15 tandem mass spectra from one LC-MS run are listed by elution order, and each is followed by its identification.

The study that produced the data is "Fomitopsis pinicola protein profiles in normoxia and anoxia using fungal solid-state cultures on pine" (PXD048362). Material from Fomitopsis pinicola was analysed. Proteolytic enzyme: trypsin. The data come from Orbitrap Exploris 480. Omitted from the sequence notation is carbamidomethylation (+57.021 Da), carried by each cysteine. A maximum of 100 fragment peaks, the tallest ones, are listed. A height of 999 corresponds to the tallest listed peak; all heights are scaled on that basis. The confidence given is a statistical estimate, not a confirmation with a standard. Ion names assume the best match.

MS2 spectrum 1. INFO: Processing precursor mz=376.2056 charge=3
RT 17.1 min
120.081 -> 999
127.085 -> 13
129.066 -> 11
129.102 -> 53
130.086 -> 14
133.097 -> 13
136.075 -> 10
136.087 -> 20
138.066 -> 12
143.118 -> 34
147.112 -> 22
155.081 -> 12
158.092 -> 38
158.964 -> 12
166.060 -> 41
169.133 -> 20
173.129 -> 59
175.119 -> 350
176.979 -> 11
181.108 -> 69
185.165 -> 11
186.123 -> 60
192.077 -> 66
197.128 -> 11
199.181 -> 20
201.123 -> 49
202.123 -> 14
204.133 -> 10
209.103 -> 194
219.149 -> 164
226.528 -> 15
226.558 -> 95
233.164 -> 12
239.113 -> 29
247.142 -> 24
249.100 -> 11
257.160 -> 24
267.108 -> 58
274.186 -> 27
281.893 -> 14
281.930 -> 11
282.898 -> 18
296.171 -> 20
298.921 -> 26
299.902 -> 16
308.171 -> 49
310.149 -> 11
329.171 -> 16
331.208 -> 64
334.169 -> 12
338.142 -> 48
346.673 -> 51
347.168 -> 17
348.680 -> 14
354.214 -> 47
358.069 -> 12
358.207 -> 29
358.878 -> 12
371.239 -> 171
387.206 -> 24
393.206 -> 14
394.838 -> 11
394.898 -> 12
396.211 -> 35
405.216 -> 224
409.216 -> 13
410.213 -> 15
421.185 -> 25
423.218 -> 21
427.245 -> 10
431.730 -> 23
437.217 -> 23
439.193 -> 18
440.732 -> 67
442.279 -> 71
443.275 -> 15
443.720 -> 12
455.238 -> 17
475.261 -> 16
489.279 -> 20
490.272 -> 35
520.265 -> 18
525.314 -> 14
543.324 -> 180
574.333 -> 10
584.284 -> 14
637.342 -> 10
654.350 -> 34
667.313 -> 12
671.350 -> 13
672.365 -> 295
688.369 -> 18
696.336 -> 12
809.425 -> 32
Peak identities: imm. F at 120.08, y1+ at 175.12, y6+ at 672.37, y7++ at 405.22, int(AH) at 209.10, y5+ at 543.32, y3+ at 371.24, a2+ at 219.15, y4+ at 442.28, int(AH-CO) at 181.11, y8++ at 440.73, y3++ at 186.12, int(HE) at 267.11, int(VAH) at 308.17, int(AHE) at 338.14, y3-NH3+ at 354.21, y1-NH3+ at 158.09, y7-H2O++ at 396.21, y9++ at 490.27, y6-H2O+ at 654.35, y7+ at 809.43, int(HE-CO) at 239.11, y2+ at 274.19, y2-NH3+ at 257.16, b2+ at 247.14, y8-H2O++ at 431.73, int(PV-CO) at 169.13, int(AHET) at 439.19, b4+ at 455.24, b5+ at 584.28, y5-H2O+ at 525.31, b6-H2O+ at 667.31, int(PV) at 197.13, int(HE-H2O) at 249.10, a4+ at 427.25
Suggested sequence: FVAHETAPVR
P(correct): 0.99
Not ruled out: none
Intensity explained: 73%; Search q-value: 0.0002; Measured neutral mass: 1125.595 Da

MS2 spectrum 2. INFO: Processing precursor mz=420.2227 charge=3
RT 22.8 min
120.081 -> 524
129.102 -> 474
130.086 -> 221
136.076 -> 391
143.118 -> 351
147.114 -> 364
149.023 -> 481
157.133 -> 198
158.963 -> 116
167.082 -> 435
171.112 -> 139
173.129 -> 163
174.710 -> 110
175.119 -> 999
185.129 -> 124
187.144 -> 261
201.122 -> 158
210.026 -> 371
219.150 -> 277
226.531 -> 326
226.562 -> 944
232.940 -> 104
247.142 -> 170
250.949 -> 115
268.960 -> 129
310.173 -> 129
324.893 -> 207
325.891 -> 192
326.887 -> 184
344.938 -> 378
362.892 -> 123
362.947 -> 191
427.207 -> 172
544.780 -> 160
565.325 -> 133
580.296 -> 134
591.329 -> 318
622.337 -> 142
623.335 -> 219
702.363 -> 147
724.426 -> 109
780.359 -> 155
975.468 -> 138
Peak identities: y1+ at 175.12, imm. F at 120.08, a2+ at 143.12, y3+ at 427.21, y9++ at 544.78, y5+ at 702.36, b2+ at 171.11, y8+ at 975.47, y10++ at 580.30
Suggested sequence: VALDSAFKHDR
P(correct): 0.99
Not ruled out: none
Intensity explained: 25%; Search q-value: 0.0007; Measured neutral mass: 1257.646 Da

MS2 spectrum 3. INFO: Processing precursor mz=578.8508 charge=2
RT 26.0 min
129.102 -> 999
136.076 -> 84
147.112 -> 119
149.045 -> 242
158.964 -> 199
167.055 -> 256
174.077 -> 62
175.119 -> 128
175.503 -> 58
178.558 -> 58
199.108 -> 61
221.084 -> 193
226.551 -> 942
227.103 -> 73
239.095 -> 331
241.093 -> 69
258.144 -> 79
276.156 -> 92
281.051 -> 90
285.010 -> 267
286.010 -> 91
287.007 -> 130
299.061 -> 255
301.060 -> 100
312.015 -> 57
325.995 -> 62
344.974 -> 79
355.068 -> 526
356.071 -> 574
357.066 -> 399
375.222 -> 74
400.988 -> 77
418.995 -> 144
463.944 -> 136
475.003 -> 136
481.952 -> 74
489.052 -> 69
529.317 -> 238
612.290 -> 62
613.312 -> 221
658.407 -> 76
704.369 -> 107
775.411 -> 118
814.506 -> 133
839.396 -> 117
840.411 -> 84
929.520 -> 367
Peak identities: y1-H2O+ at 129.10, y9+ at 929.52, y10++ at 529.32, y8+ at 814.51, y1+ at 147.11, y2+ at 276.16, y2-H2O+ at 258.14, y6+ at 658.41, y3+ at 375.22
Suggested sequence: VKDGVVLAVEK
P(correct): 0.90
Not ruled out: none
Intensity explained: 24%; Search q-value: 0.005; Measured neutral mass: 1155.687 Da

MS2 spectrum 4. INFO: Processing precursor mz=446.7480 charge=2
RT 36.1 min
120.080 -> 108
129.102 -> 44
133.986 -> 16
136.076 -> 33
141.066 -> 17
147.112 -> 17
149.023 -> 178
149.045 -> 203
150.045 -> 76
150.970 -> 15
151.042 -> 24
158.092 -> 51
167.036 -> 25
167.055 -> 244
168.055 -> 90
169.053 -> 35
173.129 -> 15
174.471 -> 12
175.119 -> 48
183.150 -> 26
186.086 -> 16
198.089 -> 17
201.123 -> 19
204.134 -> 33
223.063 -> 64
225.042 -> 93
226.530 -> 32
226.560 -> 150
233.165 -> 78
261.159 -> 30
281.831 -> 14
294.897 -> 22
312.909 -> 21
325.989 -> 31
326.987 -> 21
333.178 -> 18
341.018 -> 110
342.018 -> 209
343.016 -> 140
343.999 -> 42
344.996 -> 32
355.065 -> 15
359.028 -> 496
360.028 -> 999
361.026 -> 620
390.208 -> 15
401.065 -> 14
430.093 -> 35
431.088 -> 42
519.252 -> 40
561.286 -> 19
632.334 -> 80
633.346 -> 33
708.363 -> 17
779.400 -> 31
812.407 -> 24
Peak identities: imm. F at 120.08, y5+ at 632.33, a2+ at 233.17, y1-NH3+ at 158.09, y1+ at 175.12, y4+ at 519.25, y6+ at 779.40, b2+ at 261.16, y3+ at 390.21
Suggested sequence: LFLESQR
P(correct): 0.90
Not ruled out: none
Intensity explained: 10%; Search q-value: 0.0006; Measured neutral mass: 891.481 Da

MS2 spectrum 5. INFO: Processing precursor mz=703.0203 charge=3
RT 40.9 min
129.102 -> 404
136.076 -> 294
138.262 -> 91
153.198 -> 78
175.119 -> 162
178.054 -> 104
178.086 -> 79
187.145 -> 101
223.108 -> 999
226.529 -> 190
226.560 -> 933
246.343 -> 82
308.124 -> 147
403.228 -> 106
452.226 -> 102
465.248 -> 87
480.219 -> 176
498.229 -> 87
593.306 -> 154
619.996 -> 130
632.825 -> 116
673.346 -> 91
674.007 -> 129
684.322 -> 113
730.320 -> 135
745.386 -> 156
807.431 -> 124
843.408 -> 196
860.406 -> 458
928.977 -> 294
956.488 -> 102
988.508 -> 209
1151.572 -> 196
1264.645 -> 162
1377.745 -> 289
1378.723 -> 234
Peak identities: a2+ at 223.11, y7+ at 860.41, y16++ at 928.98, imm. Y at 136.08, y11+ at 1377.75, y8+ at 988.51, y9+ at 1151.57, b8+ at 843.41, y1+ at 175.12, y10+ at 1264.65, y6+ at 745.39, b3+ at 308.12, b7+ at 730.32, y17+++ at 674.01, y13++ at 807.43, y10++ at 632.83, y3+ at 403.23, b9+ at 956.49, int(DHVI) at 465.25
Suggested sequence: SYGADHVILYKDENVVER
P(correct): 0.99
Not ruled out: none
Intensity explained: 58%; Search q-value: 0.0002; Measured neutral mass: 2106.039 Da

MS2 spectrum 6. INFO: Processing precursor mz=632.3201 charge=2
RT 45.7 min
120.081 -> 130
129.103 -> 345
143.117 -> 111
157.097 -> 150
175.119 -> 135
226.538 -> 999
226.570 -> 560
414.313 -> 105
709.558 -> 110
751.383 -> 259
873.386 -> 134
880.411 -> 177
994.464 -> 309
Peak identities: a2+ at 129.10, y9+ at 994.46, y7+ at 751.38, y8+ at 880.41, b2+ at 157.10, y1+ at 175.12
Suggested sequence: GVLNEGGLYGER
P(correct): 0.90
Not ruled out: none
Intensity explained: 39%; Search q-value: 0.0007; Measured neutral mass: 1262.626 Da

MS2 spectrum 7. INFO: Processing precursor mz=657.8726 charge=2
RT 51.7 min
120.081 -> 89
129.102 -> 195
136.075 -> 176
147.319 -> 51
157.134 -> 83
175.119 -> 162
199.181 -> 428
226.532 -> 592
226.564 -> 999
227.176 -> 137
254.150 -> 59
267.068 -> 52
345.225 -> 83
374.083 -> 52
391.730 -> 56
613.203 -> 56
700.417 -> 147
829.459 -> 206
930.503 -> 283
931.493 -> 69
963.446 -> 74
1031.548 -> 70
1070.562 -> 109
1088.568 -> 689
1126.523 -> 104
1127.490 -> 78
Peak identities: y10+ at 1088.57, a2+ at 199.18, y8+ at 930.50, y7+ at 829.46, y1+ at 175.12, y6+ at 700.42, b2+ at 227.18, y10-H2O+ at 1070.56, y3+ at 345.23, y9+ at 1031.55
Suggested sequence: LLGTTENQLGIR
P(correct): 0.99
Not ruled out: none
Intensity explained: 45%; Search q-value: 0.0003; Measured neutral mass: 1313.731 Da

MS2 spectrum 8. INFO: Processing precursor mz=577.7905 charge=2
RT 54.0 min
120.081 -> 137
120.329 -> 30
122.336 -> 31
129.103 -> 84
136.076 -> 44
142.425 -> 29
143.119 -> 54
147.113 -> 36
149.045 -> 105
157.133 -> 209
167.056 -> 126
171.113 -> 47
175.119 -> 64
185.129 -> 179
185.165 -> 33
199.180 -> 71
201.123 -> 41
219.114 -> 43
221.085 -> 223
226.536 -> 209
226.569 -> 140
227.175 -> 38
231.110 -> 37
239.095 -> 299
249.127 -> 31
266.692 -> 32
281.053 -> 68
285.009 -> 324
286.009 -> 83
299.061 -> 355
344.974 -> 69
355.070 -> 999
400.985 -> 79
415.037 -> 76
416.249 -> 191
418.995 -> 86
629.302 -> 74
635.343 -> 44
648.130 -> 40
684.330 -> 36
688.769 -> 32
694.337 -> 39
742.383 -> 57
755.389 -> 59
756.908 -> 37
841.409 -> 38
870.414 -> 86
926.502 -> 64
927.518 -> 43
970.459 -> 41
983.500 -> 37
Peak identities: a2+ at 157.13, y4+ at 416.25, b2+ at 185.13, imm. F at 120.08, y1-H2O+ at 129.10, imm. Y at 136.08, y8+ at 970.46, y6+ at 694.34, y7+ at 841.41, y1+ at 147.11
Suggested sequence: ALEFYDPATK
P(correct): 0.99
Not ruled out: none
Intensity explained: 18%; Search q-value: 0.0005; Measured neutral mass: 1153.566 Da

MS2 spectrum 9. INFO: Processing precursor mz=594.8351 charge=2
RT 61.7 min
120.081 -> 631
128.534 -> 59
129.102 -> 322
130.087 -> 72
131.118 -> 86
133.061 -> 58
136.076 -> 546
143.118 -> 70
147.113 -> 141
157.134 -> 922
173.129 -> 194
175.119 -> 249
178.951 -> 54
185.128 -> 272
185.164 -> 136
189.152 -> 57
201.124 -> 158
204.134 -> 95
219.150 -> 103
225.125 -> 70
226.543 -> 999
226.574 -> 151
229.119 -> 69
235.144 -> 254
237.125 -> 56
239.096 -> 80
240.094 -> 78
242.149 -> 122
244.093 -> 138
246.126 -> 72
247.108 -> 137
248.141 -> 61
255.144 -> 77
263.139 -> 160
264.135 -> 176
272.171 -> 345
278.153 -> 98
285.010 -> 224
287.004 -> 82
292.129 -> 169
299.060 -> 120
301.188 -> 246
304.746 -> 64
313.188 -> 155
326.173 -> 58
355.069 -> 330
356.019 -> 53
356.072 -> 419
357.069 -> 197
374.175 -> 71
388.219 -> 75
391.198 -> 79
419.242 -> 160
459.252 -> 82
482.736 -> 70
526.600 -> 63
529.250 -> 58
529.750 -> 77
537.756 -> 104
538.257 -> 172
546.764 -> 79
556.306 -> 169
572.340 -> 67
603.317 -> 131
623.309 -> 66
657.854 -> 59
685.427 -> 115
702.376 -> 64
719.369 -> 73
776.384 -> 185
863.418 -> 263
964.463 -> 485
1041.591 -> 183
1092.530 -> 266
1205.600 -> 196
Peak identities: imm. F at 120.08, y1-H2O+ at 129.10, y3+ at 301.19, y1+ at 147.11, y7+ at 685.43, y2+ at 204.13, y5+ at 459.25, y4+ at 388.22, y1-NH3+ at 130.09, y6+ at 572.34, a2+ at 248.14
Suggested sequence: QFVELLASPGK
P(correct): 0.90
Not ruled out: none
Intensity explained: 15%; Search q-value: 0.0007; Measured neutral mass: 1187.656 Da
Looks chimeric with: AIQYVLQTSGYHFPR/3 at m/z 593.98, with y1+ at 175.12, b2+ at 185.13, y2+ at 272.17, b3+ at 313.19, y3+ at 419.24, y6+ at 776.38, y7+ at 863.42, y8+ at 964.46, y9+ at 1092.53, y10+ at 1205.60

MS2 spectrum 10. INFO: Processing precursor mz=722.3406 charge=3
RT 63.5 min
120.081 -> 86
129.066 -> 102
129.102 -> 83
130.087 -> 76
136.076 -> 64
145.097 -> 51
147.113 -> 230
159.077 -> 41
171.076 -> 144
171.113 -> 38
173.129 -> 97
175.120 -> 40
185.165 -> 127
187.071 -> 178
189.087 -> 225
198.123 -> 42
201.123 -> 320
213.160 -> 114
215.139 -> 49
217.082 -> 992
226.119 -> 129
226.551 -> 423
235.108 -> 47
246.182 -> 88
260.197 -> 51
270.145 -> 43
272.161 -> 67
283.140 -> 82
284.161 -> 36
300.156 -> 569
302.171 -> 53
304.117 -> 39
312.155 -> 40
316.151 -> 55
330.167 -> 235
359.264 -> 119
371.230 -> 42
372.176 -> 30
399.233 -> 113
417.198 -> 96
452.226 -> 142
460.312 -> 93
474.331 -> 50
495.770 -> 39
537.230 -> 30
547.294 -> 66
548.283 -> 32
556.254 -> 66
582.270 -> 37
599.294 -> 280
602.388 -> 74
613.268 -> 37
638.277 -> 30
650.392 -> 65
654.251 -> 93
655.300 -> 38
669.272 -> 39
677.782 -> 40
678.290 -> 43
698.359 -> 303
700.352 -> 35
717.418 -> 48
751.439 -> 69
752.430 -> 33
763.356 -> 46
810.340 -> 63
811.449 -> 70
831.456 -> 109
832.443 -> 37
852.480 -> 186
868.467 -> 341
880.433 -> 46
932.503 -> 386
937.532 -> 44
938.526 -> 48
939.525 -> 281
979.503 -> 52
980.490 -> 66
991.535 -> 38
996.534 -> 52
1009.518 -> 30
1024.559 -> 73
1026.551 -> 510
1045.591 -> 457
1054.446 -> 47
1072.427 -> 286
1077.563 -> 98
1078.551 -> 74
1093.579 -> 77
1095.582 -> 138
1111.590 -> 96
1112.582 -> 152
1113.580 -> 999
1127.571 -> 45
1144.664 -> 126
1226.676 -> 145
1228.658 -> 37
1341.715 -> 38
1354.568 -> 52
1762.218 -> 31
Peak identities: y5++ at 300.16, y8+ at 868.47, y6+ at 698.36, b10+ at 1072.43, y5+ at 599.29, y4+ at 452.23, imm. F at 120.08, int(PQG) at 283.14, y10+ at 1093.58, y7+ at 811.45, y10++ at 547.29, b5+ at 556.25, imm. Y at 136.08, y9+ at 996.53, b13+ at 1354.57, y9-NH3+ at 979.50, a2+ at 235.11, b13++ M+1 at 678.29, y1+ at 175.12, b13++ at 677.78, b13-NH3++ at 669.27, b6+ at 613.27, y5-NH3+ at 582.27
Suggested sequence: FDGVHGNETDPQGIVFGYGR
P(correct): 0.99
Not ruled out: none
Intensity explained: 23%; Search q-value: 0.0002; Measured neutral mass: 2164.000 Da
Looks chimeric with: GELVITNDGATILK/2 at m/z 722.41, with y1+ at 147.11, b2+ at 187.07, y2+ at 260.20, y4+ at 474.33, y6+ at 602.39, y7+ at 717.42, y8+ at 831.46, y9+ at 932.50, y10+ at 1045.59, y11+ at 1144.66

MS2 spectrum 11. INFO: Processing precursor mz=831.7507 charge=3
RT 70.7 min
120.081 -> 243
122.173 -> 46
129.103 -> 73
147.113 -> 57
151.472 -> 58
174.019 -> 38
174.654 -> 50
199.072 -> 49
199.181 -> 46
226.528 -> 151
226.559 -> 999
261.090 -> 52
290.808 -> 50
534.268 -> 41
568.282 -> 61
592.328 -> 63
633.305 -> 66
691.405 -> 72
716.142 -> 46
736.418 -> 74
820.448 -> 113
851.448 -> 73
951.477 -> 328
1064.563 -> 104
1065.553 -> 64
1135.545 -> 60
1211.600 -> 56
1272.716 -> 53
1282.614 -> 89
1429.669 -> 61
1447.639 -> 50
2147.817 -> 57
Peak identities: y8+ at 951.48, imm. F at 120.08, y7+ at 820.45, y9+ at 1064.56, b11+ at 1282.61, b6+ at 736.42, y1-H2O+ at 129.10, b7+ at 851.45, y6+ at 691.41, b11-NH3++ at 633.31, y5+ at 592.33, b12+ at 1429.67, b10-H2O++ at 568.28, b10-H2O+ at 1135.55, y1+ at 147.11, int(ME) at 261.09, a2+ at 199.18
Suggested sequence: ILQHMIDSQSEFIMEVTDKTK
P(correct): 0.90
Not ruled out: none
Intensity explained: 47%; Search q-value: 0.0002; Measured neutral mass: 2492.230 Da

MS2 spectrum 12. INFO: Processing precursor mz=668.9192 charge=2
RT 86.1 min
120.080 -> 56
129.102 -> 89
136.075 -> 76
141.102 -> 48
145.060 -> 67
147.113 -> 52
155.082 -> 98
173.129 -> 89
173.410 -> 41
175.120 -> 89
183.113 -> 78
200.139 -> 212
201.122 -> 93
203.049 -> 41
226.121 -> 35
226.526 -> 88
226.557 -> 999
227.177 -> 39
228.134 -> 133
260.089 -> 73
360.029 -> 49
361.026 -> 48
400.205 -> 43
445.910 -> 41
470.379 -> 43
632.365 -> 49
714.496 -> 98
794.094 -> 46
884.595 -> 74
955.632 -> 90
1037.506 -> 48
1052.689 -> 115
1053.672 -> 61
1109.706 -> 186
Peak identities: a2+ at 200.14, y11+ at 1109.71, b2+ at 228.13, y10+ at 1052.69, y6+ at 714.50, y9+ at 955.63, y1+ at 175.12, y8+ at 884.60, int(GPA) at 226.12
Suggested sequence: NIGPAGLTILIVR
P(correct): 0.99
Not ruled out: none
Intensity explained: 30%; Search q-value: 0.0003; Measured neutral mass: 1335.824 Da

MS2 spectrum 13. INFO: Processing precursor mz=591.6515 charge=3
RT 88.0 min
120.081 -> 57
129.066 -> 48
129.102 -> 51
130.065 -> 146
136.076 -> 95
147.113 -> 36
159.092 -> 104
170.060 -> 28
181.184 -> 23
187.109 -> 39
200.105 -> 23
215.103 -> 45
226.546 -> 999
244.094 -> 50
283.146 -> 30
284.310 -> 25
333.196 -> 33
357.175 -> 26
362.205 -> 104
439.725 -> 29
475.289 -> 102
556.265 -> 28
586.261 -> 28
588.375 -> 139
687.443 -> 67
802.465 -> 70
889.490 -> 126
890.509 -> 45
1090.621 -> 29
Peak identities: y5+ at 588.38, y8+ at 889.49, y3+ at 362.21, y4+ at 475.29, y7+ at 802.47, y6+ at 687.44, y1-H2O+ at 129.10, b2+ at 129.07, y1+ at 147.11, b6+ at 556.27
Suggested sequence: GANELAQSLSDVLINTK
P(correct): 0.99
Not ruled out: none
Intensity explained: 29%; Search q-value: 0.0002; Measured neutral mass: 1771.933 Da

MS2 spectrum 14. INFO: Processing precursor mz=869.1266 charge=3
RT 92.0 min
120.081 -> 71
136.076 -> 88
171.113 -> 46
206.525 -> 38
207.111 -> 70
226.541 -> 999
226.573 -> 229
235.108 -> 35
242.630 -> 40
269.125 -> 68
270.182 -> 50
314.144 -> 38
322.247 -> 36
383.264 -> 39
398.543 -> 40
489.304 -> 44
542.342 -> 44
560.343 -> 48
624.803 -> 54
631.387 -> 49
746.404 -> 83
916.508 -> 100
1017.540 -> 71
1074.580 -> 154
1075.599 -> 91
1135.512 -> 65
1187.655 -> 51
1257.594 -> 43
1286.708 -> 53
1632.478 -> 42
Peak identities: y11+ at 1074.58, y9+ at 916.51, imm. Y at 136.08, y7+ at 746.40, imm. F at 120.08, y10+ at 1017.54, a2+ at 207.11, int(PGN) at 269.13, b11+ at 1135.51, y13+ at 1286.71, y12+ at 1187.66, int(VLG) at 270.18, y6+ at 631.39, y5+ at 560.34, y4+ at 489.30, int(AQN) at 314.14, b2+ at 235.11
Suggested sequence: AYAQNAFTPGNLAVLGTGIDAATLQK
P(correct): 0.90
Not ruled out: none
Intensity explained: 40%; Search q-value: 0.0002; Measured neutral mass: 2604.358 Da

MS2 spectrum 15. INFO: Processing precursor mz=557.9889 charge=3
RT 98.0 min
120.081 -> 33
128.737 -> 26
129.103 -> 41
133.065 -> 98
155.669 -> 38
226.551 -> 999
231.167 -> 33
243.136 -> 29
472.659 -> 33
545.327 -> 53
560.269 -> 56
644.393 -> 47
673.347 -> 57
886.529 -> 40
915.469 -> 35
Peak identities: b6+ at 673.35, b5+ at 560.27, y5+ at 545.33, y6+ at 644.39, y1-H2O+ at 129.10, y8+ at 886.53, b8+ at 915.47
Suggested sequence: KSTNEILELVVDALK
P(correct): 0.90
Not ruled out: none
Intensity explained: 20%; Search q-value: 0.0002; Measured neutral mass: 1670.945 Da